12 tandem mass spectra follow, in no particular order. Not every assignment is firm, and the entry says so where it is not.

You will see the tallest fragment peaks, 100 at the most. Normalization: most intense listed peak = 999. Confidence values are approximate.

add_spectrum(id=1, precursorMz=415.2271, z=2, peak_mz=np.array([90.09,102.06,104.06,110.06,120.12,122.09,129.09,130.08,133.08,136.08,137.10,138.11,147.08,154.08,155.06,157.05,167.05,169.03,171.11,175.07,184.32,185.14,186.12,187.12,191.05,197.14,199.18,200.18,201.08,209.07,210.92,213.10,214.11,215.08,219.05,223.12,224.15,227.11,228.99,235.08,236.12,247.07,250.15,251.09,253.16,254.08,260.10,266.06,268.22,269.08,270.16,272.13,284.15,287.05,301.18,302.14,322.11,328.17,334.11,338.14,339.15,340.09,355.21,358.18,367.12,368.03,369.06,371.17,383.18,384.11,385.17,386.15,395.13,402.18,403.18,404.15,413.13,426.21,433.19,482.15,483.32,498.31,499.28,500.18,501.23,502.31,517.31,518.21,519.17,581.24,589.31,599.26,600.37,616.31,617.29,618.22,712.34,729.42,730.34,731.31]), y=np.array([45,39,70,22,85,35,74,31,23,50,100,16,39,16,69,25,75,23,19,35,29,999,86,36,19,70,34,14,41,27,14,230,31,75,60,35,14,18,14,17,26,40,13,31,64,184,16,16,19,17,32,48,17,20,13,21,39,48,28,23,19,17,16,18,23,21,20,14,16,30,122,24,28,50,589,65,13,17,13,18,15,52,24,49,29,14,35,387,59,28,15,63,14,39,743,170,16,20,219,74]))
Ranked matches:
  VLVDMSR[Label:13C(6)15N(4)] (confidence 0.99)
Matched intensity: 61%; Bonds covered: 5 of 6; From protein: T-complex protein 1 subunit beta (CCT2, P78371); Position in protein: 83-89; Measured neutral mass: 828.440 Da; Residues the ladder does not order: S6-R7
Ions assigned: 104.06 (immonium M); 185.14 (y1 or a2); 213.10 (b2); 254.08 (y2-H2O); 272.13 (y2); 385.17 (y3-H2O); 403.18 (y3); 404.15 (y3 isotope); 500.18 (y4-H2O); 518.21 (y4); 519.17 (y4 isotope); 599.26 (y5-H2O); 600.37 (y5-H2O isotope); 617.29 (y5); 618.22 (y5 isotope); 730.34 (y6); 731.31 (y6 isotope)

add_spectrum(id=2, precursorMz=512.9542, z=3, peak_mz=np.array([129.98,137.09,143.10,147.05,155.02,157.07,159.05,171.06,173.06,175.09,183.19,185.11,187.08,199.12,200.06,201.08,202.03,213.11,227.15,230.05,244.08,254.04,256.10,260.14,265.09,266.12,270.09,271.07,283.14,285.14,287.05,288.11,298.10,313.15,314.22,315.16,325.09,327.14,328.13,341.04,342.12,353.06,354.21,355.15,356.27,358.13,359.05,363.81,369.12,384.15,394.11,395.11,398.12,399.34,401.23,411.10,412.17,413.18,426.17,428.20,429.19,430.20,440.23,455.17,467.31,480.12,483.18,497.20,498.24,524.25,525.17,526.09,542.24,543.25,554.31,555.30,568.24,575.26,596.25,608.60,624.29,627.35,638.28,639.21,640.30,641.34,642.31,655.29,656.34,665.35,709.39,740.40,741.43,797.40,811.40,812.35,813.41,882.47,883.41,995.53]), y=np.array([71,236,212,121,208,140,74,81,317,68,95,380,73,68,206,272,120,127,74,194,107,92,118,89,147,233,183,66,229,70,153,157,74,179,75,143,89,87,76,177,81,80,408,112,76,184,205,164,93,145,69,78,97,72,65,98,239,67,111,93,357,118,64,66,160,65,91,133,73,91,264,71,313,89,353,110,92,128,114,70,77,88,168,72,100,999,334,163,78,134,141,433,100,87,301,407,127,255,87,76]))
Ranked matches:
  NDGAAILAAVSSIAQK[Label:13C(6)15N(2)] (confidence 0.99)
Matched intensity: 53%; Bonds covered: 14 of 15; From protein: NADH-ubiquinone oxidoreductase 75 kDa subunit, mitochondrial (NDUFS1, P28331); Position in protein: 484-499; Measured neutral mass: 1535.841 Da; Residues the ladder does not order: N1-D2
Ions assigned: 137.09 (y1-H2O); 155.02 (y1); 230.05 (b2); 266.12 (y2-NH3); 270.09 (b3-NH3); 283.14 (y2); 287.05 (b3); 341.04 (b4-NH3); 354.21 (y3); 355.15 (y3 isotope); 358.13 (b4); 363.81 (b8(2+)); 411.10 (b5-H2O); 412.17 (b5-NH3); 413.18 (b5-NH3 isotope); 429.19 (b5); 430.20 (b5 isotope); 467.31 (y4); 524.25 (b6-H2O); 525.17 (b6-NH3); 526.09 (b6-NH3 isotope); 542.24 (b6); 543.25 (b6 isotope); 554.31 (y5); 555.30 (y5 isotope); 624.29 (y6-NH3); 638.28 (b7-NH3); 639.21 (b7-NH3 isotope); 641.34 (y6); 642.31 (y6 isotope); 655.29 (b7); 656.34 (b7 isotope); 740.40 (y7); 741.43 (y7 isotope); 797.40 (b9); 811.40 (y8); 882.47 (y9); 883.41 (y9 isotope); 995.53 (y10)

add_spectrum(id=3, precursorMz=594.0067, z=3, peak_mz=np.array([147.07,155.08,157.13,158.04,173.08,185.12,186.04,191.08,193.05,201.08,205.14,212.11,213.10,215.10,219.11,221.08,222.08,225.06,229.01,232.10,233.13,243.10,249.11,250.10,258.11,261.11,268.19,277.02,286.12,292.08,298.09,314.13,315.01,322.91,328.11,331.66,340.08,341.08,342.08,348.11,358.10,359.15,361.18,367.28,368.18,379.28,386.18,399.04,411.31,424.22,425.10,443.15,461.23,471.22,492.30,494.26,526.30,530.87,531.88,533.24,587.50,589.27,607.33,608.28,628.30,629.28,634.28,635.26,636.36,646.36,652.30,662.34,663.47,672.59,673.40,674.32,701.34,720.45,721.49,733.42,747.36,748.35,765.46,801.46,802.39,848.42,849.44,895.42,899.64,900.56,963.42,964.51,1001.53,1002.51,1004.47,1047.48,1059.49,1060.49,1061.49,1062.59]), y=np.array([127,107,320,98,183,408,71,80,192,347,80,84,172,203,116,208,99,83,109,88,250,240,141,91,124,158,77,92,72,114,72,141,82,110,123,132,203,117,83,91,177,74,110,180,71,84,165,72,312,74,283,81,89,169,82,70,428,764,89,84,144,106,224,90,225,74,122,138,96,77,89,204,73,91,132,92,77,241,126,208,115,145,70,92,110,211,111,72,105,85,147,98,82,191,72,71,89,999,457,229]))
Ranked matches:
  K[Label:13C(6)15N(2)]LELDIPDDAK[Label:13C(6)15N(2)]DLIR[Label:13C(6)15N(4)] (confidence 0.99)
Matched intensity: 40%; Bonds covered: 12 of 14; From protein: Disks large-associated protein 5 (DLGAP5, Q15398); Position in protein: 454-468; Measured neutral mass: 1778.998 Da; Residues the ladder does not order: K1-E3
Ions assigned: 185.12 (y1); 233.13 (b2-NH3); 298.09 (y2); 361.18 (b3-H2O or b6(2+)); 379.28 (b3); 411.31 (y3); 492.30 (b4); 526.30 (y4); 530.87 (y9(2+)); 587.50 (y10(2+)); 589.27 (b5-H2O); 607.33 (b5); 608.28 (b5 isotope); 662.34 (y5); 663.47 (y5 isotope); 701.34 (y12(2+)); 720.45 (b6); 721.49 (b6 isotope); 733.42 (y6); 848.42 (y7); 849.44 (y7 isotope); 963.42 (y8); 964.51 (y8 isotope); 1047.48 (b9); 1060.49 (y9); 1061.49 (y9 isotope)

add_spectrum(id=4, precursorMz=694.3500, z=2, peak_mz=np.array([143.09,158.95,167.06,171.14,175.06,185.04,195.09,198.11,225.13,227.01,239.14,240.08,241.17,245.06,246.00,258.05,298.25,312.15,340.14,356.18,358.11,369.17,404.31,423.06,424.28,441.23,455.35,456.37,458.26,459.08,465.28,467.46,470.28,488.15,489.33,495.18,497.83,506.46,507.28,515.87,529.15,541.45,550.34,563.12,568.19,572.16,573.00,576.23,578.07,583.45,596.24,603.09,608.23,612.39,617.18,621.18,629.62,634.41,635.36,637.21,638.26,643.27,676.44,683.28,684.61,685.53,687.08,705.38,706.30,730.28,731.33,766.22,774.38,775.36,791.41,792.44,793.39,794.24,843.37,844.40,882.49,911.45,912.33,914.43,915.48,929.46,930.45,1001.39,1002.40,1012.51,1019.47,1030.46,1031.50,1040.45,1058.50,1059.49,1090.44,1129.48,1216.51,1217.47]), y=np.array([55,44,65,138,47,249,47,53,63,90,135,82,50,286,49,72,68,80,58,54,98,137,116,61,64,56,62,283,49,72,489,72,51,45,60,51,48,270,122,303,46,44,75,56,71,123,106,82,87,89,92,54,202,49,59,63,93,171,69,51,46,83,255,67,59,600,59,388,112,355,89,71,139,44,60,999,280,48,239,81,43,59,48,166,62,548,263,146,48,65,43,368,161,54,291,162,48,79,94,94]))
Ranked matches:
  EDITHSAQHALR[Label:13C(6)15N(4)] (confidence 0.99)
Matched intensity: 54%; Bonds covered: 10 of 11; From protein: Spermatid perinuclear RNA-binding protein (STRBP, Q96SI9); Position in protein: 304-315; Measured neutral mass: 1386.685 Da; Residues the ladder does not order: E1-D2
Ions assigned: 167.06 (y1-H2O); 185.04 (y1); 227.01 (b2-H2O); 245.06 (b2); 298.25 (y2); 340.14 (b3-H2O); 358.11 (b3); 369.17 (y3); 441.23 (b4-H2O); 456.37 (y8-H2O(2+)); 465.28 (y8(2+)); 489.33 (y4-NH3); 515.87 (y9(2+)); 568.19 (a5); 596.24 (b5); 634.41 (y5); 635.36 (y5 isotope); 683.28 (b6); 685.53 (precursor-H2O(2+)); 705.38 (y6); 706.30 (y6 isotope); 774.38 (y7-H2O); 792.44 (y7); 793.39 (y7 isotope); 882.49 (b8); 911.45 (y8-H2O); 929.46 (y8); 930.45 (y8 isotope); 1001.39 (b9-H2O); 1012.51 (y9-H2O); 1019.47 (b9); 1030.46 (y9); 1031.50 (y9 isotope); 1090.44 (b10)

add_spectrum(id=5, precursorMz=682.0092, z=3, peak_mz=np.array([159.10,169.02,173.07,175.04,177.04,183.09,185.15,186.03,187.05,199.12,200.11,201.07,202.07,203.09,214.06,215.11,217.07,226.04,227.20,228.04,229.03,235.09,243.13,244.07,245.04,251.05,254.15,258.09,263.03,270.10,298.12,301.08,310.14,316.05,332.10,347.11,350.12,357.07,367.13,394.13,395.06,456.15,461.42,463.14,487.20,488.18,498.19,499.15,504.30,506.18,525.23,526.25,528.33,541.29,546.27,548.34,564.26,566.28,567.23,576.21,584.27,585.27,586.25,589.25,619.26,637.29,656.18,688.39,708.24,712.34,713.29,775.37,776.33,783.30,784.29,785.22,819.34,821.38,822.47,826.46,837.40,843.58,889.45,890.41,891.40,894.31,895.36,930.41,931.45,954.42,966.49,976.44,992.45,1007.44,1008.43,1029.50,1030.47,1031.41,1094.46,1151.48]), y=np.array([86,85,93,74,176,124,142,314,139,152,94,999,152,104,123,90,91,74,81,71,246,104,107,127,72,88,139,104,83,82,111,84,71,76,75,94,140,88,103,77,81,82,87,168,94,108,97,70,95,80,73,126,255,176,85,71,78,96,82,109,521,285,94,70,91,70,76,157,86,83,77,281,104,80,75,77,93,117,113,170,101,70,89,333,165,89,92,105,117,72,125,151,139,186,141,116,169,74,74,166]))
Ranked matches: no confident match
Measured neutral mass: 2043.006 Da

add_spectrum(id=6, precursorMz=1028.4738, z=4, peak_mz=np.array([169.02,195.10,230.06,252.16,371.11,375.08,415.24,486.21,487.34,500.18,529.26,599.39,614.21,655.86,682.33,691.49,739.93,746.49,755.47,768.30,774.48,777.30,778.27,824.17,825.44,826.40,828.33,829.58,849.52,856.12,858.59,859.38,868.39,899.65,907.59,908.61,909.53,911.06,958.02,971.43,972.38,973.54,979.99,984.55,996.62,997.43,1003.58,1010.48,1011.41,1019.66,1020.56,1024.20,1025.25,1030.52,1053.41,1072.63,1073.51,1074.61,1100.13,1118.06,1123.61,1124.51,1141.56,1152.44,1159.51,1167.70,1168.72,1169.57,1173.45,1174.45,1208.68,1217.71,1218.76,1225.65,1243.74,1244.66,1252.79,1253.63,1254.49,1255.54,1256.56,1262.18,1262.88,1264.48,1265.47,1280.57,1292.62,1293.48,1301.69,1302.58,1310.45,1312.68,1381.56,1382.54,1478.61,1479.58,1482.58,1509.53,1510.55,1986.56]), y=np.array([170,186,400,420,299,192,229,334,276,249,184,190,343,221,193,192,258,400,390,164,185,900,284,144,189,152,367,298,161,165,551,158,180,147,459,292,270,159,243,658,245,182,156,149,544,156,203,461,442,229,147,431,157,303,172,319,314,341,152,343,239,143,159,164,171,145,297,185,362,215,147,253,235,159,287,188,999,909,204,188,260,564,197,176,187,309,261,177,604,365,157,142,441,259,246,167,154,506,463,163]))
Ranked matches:
  TQSEESR[Label:13C(6)15N(4)]PQSLQQPATSTTETPAS[Phospho]PAHTTPQTQSTSGR[Label:13C(6)15N(4)] (confidence 0.95)
Matched intensity: 42%; Bonds covered: 14 of 37; From protein: Cyclic AMP-dependent transcription factor ATF-2 (ATF2, P15336); Position in protein: 305-342; Measured neutral mass: 4109.866 Da; Residues the ladder does not order: T1-Q2, S3-R7, P8-Q9, S10-Q13, P14-A15, T16-S17, T18-E20, P22-S24, P25-A26, P30-Q31, T32-R38
Ions assigned: 230.06 (b2); 486.21 (y9(2+)); 500.18 (y5-NH3); 655.86 (y12(2+)); 691.49 (b12(2+) or y13(2+)); 739.93 (y14(2+)); 746.49 (y7); 755.47 (b13(2+)); 774.48 (y15-H3PO4(2+)); 828.33 (b7); 858.59 (y17-H3PO4(2+) or y16(2+)); 868.39 (y25(3+)); 907.59 (y17(2+)); 958.02 (y18(2+)); 971.43 (y9); 972.38 (y9 isotope); 1053.41 (b9); 1072.63 (y10); 1074.61 (y21-H3PO4(2+)); 1118.06 (y22-H3PO4(2+) or y32-H3PO4(3+)); 1123.61 (y21(2+)); 1168.72 (y23-H3PO4(2+)); 1173.45 (y11); 1174.45 (y11 isotope); 1208.68 (y23-H2O(2+)); 1217.71 (y23(2+)); 1252.79 (y25-H3PO4(2+) or y24(2+)); 1292.62 (y12-H2O or y25-H2O(2+)); 1301.69 (y25(2+)); 1310.45 (y12); 1381.56 (y13 or b12); 1478.61 (y14); 1479.58 (y14 isotope); 1509.53 (b13); 1510.55 (b13 isotope)

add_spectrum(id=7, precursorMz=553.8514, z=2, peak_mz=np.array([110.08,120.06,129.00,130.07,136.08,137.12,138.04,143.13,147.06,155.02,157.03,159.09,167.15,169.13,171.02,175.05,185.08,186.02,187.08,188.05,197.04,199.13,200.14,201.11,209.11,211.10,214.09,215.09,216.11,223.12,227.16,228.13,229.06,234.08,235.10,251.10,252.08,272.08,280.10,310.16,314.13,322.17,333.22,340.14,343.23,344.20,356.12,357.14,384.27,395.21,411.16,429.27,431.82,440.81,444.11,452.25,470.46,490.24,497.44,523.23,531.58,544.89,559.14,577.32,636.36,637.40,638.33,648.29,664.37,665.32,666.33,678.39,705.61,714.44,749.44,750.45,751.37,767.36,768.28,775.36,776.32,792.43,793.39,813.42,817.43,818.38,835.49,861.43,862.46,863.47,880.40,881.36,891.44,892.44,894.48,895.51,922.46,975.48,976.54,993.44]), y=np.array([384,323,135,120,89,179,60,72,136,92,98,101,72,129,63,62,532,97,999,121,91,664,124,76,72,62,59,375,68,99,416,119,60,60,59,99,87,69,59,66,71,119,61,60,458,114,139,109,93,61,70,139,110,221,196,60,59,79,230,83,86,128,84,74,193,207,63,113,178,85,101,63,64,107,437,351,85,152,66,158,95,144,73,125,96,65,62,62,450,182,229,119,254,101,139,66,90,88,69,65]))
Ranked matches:
  IILTAR[Label:13C(6)15N(4)]PFR[Label:13C(6)15N(4)] (confidence 0.99)
Matched intensity: 30%; Bonds covered: 7 of 8; From protein: Neutral alpha-glucosidase AB (GANAB, Q14697); Position in protein: 149-157; Measured neutral mass: 1105.688 Da; Residues the ladder does not order: A5-R6
Ions assigned: 120.06 (immonium F); 167.15 (y1-H2O); 185.08 (y1); 199.13 (a2); 209.11 (b2-H2O); 227.16 (b2); 314.13 (y2-H2O); 322.17 (b3-H2O); 340.14 (b3); 384.27 (y6(2+)); 411.16 (y3-H2O); 429.27 (y3); 440.81 (y7(2+)); 497.44 (y8(2+)); 544.89 (precursor-H2O(2+)); 577.32 (y4-H2O); 666.33 (y5); 678.39 (b6); 767.36 (y6); 768.28 (y6 isotope); 775.36 (b7); 776.32 (b7 isotope); 880.40 (y7); 881.36 (y7 isotope); 922.46 (b8); 993.44 (y8)

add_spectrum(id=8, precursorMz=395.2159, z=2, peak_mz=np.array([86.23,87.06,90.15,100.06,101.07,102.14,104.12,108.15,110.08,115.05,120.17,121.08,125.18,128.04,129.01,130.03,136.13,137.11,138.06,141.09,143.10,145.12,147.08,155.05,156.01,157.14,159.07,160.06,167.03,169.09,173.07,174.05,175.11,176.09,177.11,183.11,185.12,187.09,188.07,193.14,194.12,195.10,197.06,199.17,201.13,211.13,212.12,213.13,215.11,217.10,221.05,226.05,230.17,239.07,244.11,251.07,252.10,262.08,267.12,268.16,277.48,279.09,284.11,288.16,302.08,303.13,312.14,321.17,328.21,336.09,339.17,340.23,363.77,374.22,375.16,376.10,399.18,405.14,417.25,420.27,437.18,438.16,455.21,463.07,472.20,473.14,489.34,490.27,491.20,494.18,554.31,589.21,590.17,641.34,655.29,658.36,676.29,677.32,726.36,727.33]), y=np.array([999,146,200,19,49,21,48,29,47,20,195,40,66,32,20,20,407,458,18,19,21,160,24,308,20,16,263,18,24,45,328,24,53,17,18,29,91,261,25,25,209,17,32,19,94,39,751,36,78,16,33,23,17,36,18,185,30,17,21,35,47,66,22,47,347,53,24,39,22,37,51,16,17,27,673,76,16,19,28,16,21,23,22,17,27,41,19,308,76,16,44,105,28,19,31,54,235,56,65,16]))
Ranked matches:
  IVSDYGK[Label:13C(6)15N(2)] (confidence 0.40)
Measured neutral mass: 788.417 Da
Ions assigned: 136.13 (immonium Y); 137.11 (y1-H2O); 155.05 (y1); 185.12 (a2); 194.12 (y2-H2O); 212.12 (y2); 213.13 (b2); 375.16 (y3); 376.10 (y3 isotope); 472.20 (y4-H2O); 473.14 (y4-NH3); 490.27 (y4); 491.20 (y4 isotope); 658.36 (y6-H2O); 676.29 (y6); 677.32 (y6 isotope)

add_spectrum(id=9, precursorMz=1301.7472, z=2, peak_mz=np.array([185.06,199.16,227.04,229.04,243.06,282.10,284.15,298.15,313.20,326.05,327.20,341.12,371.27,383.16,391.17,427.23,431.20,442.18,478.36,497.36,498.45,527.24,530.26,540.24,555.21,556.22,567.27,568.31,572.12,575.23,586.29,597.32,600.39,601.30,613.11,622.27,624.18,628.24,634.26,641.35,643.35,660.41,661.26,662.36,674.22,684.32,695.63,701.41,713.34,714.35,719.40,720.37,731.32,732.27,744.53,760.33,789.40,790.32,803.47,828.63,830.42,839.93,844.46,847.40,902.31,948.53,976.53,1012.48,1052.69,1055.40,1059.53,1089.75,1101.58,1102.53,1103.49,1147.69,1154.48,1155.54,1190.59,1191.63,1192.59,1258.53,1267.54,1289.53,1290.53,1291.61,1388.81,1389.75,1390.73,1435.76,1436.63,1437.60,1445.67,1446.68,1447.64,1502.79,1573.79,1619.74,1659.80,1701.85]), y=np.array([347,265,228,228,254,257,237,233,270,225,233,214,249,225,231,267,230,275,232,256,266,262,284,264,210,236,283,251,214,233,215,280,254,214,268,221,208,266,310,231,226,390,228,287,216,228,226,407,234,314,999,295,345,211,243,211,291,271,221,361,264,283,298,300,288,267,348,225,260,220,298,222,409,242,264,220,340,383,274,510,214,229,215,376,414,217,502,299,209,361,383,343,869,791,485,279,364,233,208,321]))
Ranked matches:
  ELQALYALQALVVTLEQPPNLLR[Label:13C(6)15N(4)] (confidence 0.98)
Matched intensity: 26%; Bonds covered: 16 of 22; From protein: Eukaryotic translation initiation factor 4 gamma 1 (EIF4G1, Q04637); Position in protein: 1521-1543; Measured neutral mass: 2601.480 Da; Residues the ladder does not order: E1-L2, Y6-A7, Q9-A10, T14-L15, P19-L21
Ions assigned: 185.06 (y1); 243.06 (b2); 298.15 (y2); 371.27 (b3); 442.18 (b4); 527.24 (a5); 555.21 (b5); 622.27 (y5); 701.41 (y6-H2O); 719.40 (y6); 720.37 (y6 isotope); 789.40 (b7); 830.42 (y7-NH3); 847.40 (y7); 902.31 (b8); 976.53 (y8); 1012.48 (b9-H2O); 1101.58 (b10); 1102.53 (b10 isotope); 1190.59 (y10); 1289.53 (y11); 1388.81 (y12); 1389.75 (y12 isotope)

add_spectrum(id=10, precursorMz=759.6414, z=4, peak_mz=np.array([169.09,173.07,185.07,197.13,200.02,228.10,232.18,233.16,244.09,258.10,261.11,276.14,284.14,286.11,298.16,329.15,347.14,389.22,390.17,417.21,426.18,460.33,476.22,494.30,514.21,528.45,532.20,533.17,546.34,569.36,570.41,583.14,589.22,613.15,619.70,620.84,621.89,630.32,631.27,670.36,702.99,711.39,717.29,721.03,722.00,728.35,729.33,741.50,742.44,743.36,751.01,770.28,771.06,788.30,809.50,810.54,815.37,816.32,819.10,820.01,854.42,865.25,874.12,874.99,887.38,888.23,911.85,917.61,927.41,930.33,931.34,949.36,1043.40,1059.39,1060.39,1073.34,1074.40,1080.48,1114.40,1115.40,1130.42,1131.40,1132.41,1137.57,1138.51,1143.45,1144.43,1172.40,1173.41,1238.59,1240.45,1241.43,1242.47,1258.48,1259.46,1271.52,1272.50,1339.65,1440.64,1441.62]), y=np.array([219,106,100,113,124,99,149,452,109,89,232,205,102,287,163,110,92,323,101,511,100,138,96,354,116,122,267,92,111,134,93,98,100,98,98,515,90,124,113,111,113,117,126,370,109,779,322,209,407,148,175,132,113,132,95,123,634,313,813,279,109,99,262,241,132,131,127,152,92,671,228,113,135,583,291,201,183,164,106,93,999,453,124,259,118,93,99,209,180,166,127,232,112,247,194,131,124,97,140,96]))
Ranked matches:
  DGLASYNHSQVVQPVTTTGPEHSK[Label:13C(6)15N(2)]PLEK[Label:13C(6)15N(2)] (confidence 0.99)
Matched intensity: 21%; Bonds covered: 15 of 27; From protein: Aryl hydrocarbon receptor nuclear translocator (ARNT, P27540); Position in protein: 517-544; Measured neutral mass: 3034.536 Da; Residues the ladder does not order: D1-G2, A4-Q10, V12-Q13, P14-V15, P20-E21, P25-L26, E27-K28
Ions assigned: 173.07 (b2); 258.10 (a3); 284.14 (y2); 286.11 (b3); 426.18 (b5-H2O); 476.22 (y4-H2O); 494.30 (y4); 589.22 (b6-H2O or y16(3+)); 630.32 (y5); 717.29 (y6); 819.10 (y15(2+)); 854.42 (y7); 927.41 (b9-H2O); 1073.34 (b10); 1080.48 (y9); 1137.57 (y10); 1138.51 (y10 isotope); 1172.40 (b11); 1173.41 (b11 isotope); 1238.59 (y11); 1271.52 (b12 or b24(2+)); 1339.65 (y12); 1440.64 (y13); 1441.62 (y13 isotope)

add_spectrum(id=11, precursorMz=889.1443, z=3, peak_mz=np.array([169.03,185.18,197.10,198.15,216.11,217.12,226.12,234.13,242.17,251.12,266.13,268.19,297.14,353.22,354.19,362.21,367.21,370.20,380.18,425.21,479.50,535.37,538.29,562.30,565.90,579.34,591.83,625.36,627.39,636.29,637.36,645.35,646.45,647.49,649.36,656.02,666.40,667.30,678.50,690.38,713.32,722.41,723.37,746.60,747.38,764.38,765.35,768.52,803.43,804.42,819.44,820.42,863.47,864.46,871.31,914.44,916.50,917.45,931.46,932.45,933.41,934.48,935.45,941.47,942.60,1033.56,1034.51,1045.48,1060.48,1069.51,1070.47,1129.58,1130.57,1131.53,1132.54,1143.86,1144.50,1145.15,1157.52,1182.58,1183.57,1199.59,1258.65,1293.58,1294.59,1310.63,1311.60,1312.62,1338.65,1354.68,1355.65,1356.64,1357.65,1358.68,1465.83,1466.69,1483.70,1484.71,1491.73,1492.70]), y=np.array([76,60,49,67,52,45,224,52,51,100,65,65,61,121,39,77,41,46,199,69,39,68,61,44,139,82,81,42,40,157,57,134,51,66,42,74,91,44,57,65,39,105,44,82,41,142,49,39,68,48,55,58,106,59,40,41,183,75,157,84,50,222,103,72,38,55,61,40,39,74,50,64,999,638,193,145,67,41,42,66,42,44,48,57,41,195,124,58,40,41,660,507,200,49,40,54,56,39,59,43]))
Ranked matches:
  NK[Label:13C(6)15N(2)]EPPAPAQQLQPQPVAVQGPEPAR[Label:13C(6)15N(4)] (confidence 0.99)
Matched intensity: 63%; Bonds covered: 17 of 24; From protein: Putative divalent cation/proton antiporter TMEM165 (TMEM165, Q9HC07); Position in protein: 43-67; Measured neutral mass: 2664.411 Da; Residues the ladder does not order: N1-K2, P4-A6, P7-Q9, P21-E22, P23-A24
Ions assigned: 185.18 (y1); 234.13 (b2-NH3); 251.12 (b2); 353.22 (y3); 354.19 (y3 isotope); 362.21 (b3-H2O); 380.18 (b3); 562.30 (y5-NH3); 565.90 (y11(2+)); 579.34 (y5); 591.83 (b11(2+)); 627.39 (b6-H2O); 636.29 (y6); 637.36 (y6 isotope); 645.35 (b6); 646.45 (b6 isotope); 656.02 (b12(2+)); 678.50 (y13(2+)); 764.38 (y7); 765.35 (y7 isotope); 768.52 (b14(2+)); 863.47 (y8); 864.46 (y8 isotope); 916.50 (y9-H2O); 934.48 (y9); 935.45 (y9 isotope); 941.47 (b9); 942.60 (b9 isotope); 1033.56 (y10); 1069.51 (b10); 1070.47 (b10 isotope); 1130.57 (y11); 1131.53 (y11 isotope); 1143.86 (y22(2+)); 1182.58 (b11); 1183.57 (b11 isotope); 1258.65 (y12); 1310.63 (b12); 1311.60 (b12 isotope); 1355.65 (y13); 1356.64 (y13 isotope); 1483.70 (y14); 1484.71 (y14 isotope)

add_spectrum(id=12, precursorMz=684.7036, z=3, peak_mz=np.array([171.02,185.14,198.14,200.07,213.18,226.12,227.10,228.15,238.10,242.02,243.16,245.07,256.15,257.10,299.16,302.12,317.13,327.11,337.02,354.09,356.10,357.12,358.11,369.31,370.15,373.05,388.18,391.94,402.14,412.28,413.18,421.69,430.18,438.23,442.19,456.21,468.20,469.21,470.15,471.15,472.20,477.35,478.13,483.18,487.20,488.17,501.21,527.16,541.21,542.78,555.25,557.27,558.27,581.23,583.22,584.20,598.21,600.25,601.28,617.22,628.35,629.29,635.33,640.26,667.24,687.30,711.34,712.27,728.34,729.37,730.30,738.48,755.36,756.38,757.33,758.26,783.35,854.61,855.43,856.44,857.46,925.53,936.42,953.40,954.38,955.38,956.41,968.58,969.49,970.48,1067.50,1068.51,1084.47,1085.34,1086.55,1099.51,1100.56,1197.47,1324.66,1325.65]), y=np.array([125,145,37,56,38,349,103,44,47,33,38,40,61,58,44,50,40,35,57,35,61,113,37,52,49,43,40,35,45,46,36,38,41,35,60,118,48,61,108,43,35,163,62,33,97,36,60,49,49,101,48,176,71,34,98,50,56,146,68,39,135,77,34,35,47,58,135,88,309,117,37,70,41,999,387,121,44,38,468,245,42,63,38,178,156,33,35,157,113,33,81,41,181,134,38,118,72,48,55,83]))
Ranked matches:
  VAMANIQPQMLVAGATSIAR[Label:13C(6)15N(4)] (confidence 0.99)
Matched intensity: 63%; Bonds covered: 16 of 19; From protein: Vinculin (VCL, P18206); Position in protein: 739-758; Measured neutral mass: 2051.089 Da; Residues the ladder does not order: V1-A2, P8-Q9, A13-G14
Ions assigned: 171.02 (b2); 185.14 (y1); 238.10 (y2-H2O); 256.15 (y2); 302.12 (b3); 369.31 (y3); 373.05 (b4); 438.23 (y4-H2O); 456.21 (y4); 469.21 (b5-H2O); 470.15 (b5-NH3); 471.15 (b5-NH3 isotope); 477.35 (b9(2+)); 487.20 (b5); 488.17 (b5 isotope); 542.78 (b10(2+)); 557.27 (y5); 558.27 (y5 isotope); 583.22 (b6-NH3); 584.20 (b6-NH3 isotope); 600.25 (b6); 601.28 (b6 isotope); 628.35 (y6); 711.34 (b7-NH3); 728.34 (b7); 729.37 (b7 isotope); 756.38 (y8); 757.33 (y8 isotope); 783.35 (y15(2+)); 855.43 (y9); 856.44 (y9 isotope); 936.42 (b9-NH3); 953.40 (b9); 968.58 (y10); 969.49 (y10 isotope); 1084.47 (b10); 1085.34 (b10 isotope); 1099.51 (y11); 1100.56 (y11 isotope); 1197.47 (b11); 1324.66 (y13)

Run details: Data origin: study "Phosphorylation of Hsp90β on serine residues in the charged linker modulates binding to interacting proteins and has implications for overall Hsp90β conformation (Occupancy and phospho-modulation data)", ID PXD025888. The sample originates from Homo sapiens. The mass spectrometer used for acquisition was Orbitrap Fusion. Fragment tolerance: 0.5 m/z.